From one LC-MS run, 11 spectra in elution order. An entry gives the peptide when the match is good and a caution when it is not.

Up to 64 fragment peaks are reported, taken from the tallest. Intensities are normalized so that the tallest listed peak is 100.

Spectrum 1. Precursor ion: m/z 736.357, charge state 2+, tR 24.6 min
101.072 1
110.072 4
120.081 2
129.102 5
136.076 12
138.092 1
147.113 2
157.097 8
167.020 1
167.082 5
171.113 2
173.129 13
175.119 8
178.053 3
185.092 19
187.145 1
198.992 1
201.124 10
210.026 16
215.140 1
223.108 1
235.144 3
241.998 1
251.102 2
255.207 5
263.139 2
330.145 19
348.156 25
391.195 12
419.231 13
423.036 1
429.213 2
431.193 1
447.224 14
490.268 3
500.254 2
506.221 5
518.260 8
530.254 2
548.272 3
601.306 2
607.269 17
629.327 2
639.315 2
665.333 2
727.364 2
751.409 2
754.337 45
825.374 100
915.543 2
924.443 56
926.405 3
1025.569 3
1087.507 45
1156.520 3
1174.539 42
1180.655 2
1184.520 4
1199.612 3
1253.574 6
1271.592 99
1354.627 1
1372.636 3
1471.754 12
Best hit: VTPSYVAFTDSER
Estimated confidence: confident
Identified fragments: 120.081: imm. F | 136.076: imm. Y | 157.097: int(PS-28) | 167.082: int(PS-18) | 171.113: int(VA) | 173.129: a2 | 175.119: y1 | 185.092: int(PS) | 201.124: b2 | 223.108: int(SY-28) | 235.144: int(YV-28) | 251.102: int(SY) | 263.139: int(YV) | 330.145: int(PSY-18) | 348.156: int(PSY) | 391.195: y3 | 419.231: int(VAFT) | 447.224: int(PSYV) | 506.221: y4 | 518.260: int(PSYVA) | 548.272: b5 | 607.269: y5 | 629.327: b6-18 | 665.333: int(PSYVAF) | 754.337: y6 | 825.374: y7 | 924.443: y8 | 1087.507: y9 | 1156.520: y10-18 | 1174.539: y10 | 1253.574: y11-18 | 1271.592: y11 | 1354.627: y12-18 | 1372.636: y12

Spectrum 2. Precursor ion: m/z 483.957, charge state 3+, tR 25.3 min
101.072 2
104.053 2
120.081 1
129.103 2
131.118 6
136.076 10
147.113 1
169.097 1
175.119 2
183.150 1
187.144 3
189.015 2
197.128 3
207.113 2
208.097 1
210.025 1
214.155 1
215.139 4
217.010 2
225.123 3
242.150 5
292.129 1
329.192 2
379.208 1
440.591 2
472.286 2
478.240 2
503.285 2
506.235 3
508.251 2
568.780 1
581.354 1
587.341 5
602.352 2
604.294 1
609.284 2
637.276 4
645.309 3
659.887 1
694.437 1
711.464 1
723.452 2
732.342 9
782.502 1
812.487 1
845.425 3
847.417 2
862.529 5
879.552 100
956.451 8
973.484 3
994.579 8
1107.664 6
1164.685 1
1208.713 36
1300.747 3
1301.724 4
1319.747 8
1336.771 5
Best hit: IQTLDPALIRPGR
Estimated confidence: confident
Identified fragments: 101.072: imm. Q | 169.097: int(PA) | 175.119: y1 | 187.144: int(TL-28) | 197.128: int(TL-18) | 214.155: a2 | 215.139: int(TL) | 225.123: b2-17 | 242.150: b2 | 329.192: y3 | 581.354: y5-17 | 659.887: y12-18^2+ | 694.437: y6-17 | 711.464: y6 | 782.502: y7 | 862.529: y8-17 | 879.552: y8 | 994.579: y9 | 1107.664: y10 | 1208.713: y11 | 1319.747: y12-17 | 1336.771: y12

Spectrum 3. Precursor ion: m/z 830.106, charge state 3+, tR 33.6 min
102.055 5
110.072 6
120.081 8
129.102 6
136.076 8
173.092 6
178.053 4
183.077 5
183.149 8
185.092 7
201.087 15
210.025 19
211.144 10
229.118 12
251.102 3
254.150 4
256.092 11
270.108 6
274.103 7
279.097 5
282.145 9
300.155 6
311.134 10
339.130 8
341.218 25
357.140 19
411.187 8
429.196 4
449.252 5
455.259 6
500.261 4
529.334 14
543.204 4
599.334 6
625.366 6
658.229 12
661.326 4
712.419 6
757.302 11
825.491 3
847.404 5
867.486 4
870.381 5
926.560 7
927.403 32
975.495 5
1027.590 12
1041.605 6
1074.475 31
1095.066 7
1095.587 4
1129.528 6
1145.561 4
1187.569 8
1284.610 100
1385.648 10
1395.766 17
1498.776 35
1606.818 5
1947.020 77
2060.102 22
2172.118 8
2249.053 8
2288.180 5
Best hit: EAVELPLTHPELYEEIGINPPK
Estimated confidence: probable
Identified fragments: 102.055: a1 | 110.072: imm. H | 129.102: y1-18 | 136.076: imm. Y | 173.092: a2 | 183.077: b2-18 | 201.087: b2 | 282.145: b3-18 | 300.155: b3 | 341.218: y3 | 411.187: b4-18 | 429.196: b4 | 449.252: int(PLTH) | 455.259: y4 | 625.366: y6 | 867.486: y8 | 1095.066: y19^2+ | 1498.776: y13 | 1947.020: y17 | 2060.102: y18 | 2172.118: y19-17

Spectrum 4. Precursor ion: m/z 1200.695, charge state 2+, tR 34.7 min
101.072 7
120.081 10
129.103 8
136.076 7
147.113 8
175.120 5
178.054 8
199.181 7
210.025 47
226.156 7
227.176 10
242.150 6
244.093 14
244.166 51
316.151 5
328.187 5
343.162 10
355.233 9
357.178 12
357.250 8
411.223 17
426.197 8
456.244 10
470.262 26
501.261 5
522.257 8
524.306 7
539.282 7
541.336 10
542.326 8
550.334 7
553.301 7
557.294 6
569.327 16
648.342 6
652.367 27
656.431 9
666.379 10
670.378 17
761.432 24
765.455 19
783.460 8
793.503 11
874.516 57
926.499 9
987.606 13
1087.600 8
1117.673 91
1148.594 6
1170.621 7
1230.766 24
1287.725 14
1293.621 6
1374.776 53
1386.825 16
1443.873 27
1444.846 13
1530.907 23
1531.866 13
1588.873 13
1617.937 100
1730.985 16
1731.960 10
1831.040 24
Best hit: LLQDVTISSGGVIPNIHSVLIPK
Estimated confidence: confident
Identified fragments: 101.072: imm. Q | 129.103: y1-18 | 147.113: y1 | 199.181: a2 | 226.156: y2-18 | 227.176: b2 | 242.150: int(LQ) | 244.093: int(QD) | 244.166: y2 | 316.151: int(DVT) | 343.162: int(QDV) | 355.233: b3 | 357.178: int(LQD) | 357.250: y3 | 456.244: int(LQDV) | 470.262: b4 | 541.336: a5 | 569.327: b5 | 648.342: int(PNIHSV) | 652.367: b6-18 | 656.431: y6 | 670.378: b6 | 765.455: b7-18 | 783.460: b7 | 793.503: y7 | 1087.600: y21^2+ | 1117.673: y10 | 1170.621: b12 | 1230.766: y11 | 1386.825: y13 | 1443.873: y14 | 1530.907: y15 | 1617.937: y16 | 1730.985: y17

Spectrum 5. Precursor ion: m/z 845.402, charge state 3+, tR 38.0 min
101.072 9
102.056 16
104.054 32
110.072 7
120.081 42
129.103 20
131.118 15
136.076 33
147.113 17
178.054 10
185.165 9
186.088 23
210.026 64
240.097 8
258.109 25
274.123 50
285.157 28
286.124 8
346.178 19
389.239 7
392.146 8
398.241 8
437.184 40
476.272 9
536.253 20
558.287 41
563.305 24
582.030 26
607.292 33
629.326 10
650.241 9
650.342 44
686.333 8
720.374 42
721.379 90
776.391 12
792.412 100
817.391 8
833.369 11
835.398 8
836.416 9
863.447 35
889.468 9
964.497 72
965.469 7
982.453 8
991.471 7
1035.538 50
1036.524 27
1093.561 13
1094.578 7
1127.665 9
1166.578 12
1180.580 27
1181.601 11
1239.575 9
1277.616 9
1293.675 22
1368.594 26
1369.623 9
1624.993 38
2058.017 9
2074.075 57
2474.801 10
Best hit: LC[Carbamidomethyl]YVALDFEQEMATAAASSSLEK
Estimated confidence: confident
Identified fragments: 101.072: imm. Q | 102.056: imm. E | 104.054: imm. M | 120.081: imm. F | 129.103: y1-18 | 136.076: imm. Y | 147.113: y1 | 240.097: int(EQ-18) | 258.109: int(EQ) | 274.123: b2 | 389.239: y3 | 392.146: int(DFE) | 437.184: b3 | 476.272: y4 | 536.253: b4 | 563.305: y5 | 607.292: b5 | 650.342: y6 | 720.374: b6 | 721.379: y7 | 792.412: y8 | 817.391: b7-18 | 835.398: b7 | 863.447: y9 | 964.497: y10 | 982.453: b8 | 991.471: y19-17^2+ | 1035.538: y11 | 1166.578: y12 | 1239.575: b10 | 1277.616: y13-18 | 1368.594: b11

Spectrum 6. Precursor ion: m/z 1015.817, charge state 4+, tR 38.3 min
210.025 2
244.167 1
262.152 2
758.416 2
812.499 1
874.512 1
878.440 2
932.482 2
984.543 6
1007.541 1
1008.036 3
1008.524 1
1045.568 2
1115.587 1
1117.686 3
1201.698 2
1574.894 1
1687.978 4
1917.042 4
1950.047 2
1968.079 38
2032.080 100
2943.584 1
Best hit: HIQLAVRNDEELNKLLQDVTISSGGVIPNIHSVLIPK
Estimated confidence: possible
Identified fragments: 244.167: y2 | 1008.036: b17^2+ | 1117.686: y10 | 2943.584: b27

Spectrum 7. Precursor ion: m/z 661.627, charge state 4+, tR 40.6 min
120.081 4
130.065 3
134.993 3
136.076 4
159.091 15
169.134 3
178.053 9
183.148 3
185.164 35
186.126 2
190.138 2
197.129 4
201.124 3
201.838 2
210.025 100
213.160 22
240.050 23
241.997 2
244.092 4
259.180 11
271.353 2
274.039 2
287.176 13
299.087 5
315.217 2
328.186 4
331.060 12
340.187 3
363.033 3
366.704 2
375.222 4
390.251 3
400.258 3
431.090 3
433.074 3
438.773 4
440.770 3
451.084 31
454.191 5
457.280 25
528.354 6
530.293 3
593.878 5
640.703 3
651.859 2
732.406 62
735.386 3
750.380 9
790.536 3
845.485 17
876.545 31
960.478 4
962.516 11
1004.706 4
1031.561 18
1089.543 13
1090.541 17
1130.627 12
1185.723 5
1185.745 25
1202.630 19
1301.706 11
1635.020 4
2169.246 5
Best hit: LVVIAHDVDPIELVVWLPSLC[Carbamidomethyl]KK
Estimated confidence: probable
Identified fragments: 159.091: imm. W | 185.164: a2 | 213.160: b2 | 340.187: int(PIE) | 366.704: y6^2+ | 530.293: b10^2+ | 732.406: y6 | 845.485: y7 | 962.516: b9 | 1031.561: y8 | 1130.627: y9 | 1301.706: b12

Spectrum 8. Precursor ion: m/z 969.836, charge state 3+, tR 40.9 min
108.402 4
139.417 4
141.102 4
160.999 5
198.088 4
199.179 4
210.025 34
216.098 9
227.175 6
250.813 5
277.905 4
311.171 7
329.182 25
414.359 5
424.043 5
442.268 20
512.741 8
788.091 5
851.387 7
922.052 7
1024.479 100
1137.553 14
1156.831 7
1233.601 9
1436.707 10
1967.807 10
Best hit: NTIIIMTSNLGAEILADLPPGHSSSEAR
Estimated confidence: possible
Identified fragments: 198.088: b2-18 | 199.179: int(II-28) | 216.098: b2 | 227.175: int(II) | 311.171: b3-18 | 329.182: b3 | 442.268: b4 | 512.741: y10^2+ | 1024.479: y10 | 1137.553: y11 | 1233.601: y24^2+ | 1436.707: y14

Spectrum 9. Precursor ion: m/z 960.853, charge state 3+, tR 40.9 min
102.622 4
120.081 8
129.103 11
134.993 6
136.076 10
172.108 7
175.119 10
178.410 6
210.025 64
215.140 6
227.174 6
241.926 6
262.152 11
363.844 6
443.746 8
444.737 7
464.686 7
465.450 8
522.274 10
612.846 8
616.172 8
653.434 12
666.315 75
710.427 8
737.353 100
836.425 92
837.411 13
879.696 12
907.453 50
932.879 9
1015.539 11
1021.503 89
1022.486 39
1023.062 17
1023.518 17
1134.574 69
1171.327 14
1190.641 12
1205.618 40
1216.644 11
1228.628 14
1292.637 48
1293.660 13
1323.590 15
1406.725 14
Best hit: IKGLAAVTTTYAVGELSALNAVAGSFAER
Estimated confidence: probable
Identified fragments: 120.081: imm. F | 136.076: imm. Y | 175.119: y1 | 522.274: y4 | 653.434: b7 | 666.315: y6 | 737.353: y7 | 836.425: y8 | 837.411: y17-17^2+ | 907.453: y9 | 1021.503: y10 | 1023.062: b21^2+ | 1134.574: y11 | 1205.618: y12 | 1292.637: y13

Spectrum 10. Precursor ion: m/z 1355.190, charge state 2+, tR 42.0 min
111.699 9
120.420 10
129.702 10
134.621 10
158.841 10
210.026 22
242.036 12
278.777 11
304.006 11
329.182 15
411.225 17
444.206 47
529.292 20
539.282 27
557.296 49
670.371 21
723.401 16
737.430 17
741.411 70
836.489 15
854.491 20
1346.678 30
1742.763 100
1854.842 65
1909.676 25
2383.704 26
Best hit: SLQDIIAILGMDELSEEDKATVYR
Estimated confidence: probable
Identified fragments: 329.182: b3 | 444.206: b4 | 529.292: a5 | 539.282: b5-18 | 557.296: b5 | 670.371: b6 | 723.401: b7-18 | 737.430: y6 | 741.411: b7 | 836.489: b8-18 | 854.491: b8 | 1346.678: parent-17^2+ | 1742.763: y15

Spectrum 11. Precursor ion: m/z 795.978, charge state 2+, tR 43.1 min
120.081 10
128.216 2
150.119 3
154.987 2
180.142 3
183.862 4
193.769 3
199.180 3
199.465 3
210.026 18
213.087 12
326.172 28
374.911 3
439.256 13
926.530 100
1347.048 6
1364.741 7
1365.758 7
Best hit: ILPDIIPILEEGLR
Estimated confidence: possible
Identified fragments: 199.180: a2 | 213.087: int(PD) | 326.172: int(LPD) | 439.256: b4 | 926.530: y8

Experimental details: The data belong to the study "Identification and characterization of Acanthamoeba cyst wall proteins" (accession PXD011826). The sample under study is from Acanthamoeba castellanii str. Neff. Proteomic identification of cyst wall proteins of Acanthamoeba castellanii from purified mature cyst walls. Biological replicates were digested in solution or in gel with trypsin or chymotrypsin and analysed by LC-MS/MS to identify lectin families. Recorded for this sample: strain: Neff; material: purified mature cyst walls. Digested with trypsin.